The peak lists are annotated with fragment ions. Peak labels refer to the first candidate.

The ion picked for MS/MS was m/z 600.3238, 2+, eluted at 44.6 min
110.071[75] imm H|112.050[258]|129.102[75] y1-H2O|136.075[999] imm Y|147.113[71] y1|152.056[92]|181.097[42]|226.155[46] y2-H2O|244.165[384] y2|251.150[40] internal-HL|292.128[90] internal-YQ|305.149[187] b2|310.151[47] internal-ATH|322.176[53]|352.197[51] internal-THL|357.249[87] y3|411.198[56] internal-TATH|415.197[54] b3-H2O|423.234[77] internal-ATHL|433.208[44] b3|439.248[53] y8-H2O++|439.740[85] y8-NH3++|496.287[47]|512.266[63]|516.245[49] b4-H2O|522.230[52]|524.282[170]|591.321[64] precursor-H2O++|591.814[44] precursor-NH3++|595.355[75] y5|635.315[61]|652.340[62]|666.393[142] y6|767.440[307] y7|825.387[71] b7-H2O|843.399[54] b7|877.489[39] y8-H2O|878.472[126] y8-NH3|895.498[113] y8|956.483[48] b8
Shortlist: {"[Formyl]-IYQTATHLPK": "75%"}

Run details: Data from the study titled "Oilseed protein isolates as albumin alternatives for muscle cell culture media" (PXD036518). The sample was digested using trypsin. For these measurements the instrument was Orbitrap Exploris 480 and fragmentation was done by HCD.